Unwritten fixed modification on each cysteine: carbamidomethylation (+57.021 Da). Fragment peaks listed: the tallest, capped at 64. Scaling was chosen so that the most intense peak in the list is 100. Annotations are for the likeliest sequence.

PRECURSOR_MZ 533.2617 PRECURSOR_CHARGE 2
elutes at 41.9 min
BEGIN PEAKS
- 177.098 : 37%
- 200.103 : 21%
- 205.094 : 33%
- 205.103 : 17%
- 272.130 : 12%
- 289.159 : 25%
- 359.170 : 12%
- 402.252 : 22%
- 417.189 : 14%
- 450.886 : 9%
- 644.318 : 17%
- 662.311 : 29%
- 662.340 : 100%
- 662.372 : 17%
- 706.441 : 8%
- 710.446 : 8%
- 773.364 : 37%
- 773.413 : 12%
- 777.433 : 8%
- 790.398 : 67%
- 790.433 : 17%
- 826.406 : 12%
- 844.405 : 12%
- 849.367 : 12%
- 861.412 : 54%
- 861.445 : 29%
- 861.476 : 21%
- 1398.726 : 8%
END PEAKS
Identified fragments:
662.340	y5
790.398	y6
861.412	y7
773.364	y6-NH3
205.094	b2
289.159	y2
402.252	y3
200.103	int. AQ
644.318	y5-H2O
272.130	y2-NH3
844.405	y7-NH3
First choice: GFAQEMLNR
Confidence in the match: near certain, 99%
Monoisotopic mass: 1064.5073 Da | Bond coverage: 5 of 8 | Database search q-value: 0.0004 | Observed mass: 1064.509 Da | Stretches of unproven order: G1-F2, E5-M6, N8-R9

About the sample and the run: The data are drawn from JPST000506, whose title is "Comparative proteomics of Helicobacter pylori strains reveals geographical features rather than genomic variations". Sample details: organism: Helicobacter pylori. The peptides come from proteins digested with trypsin.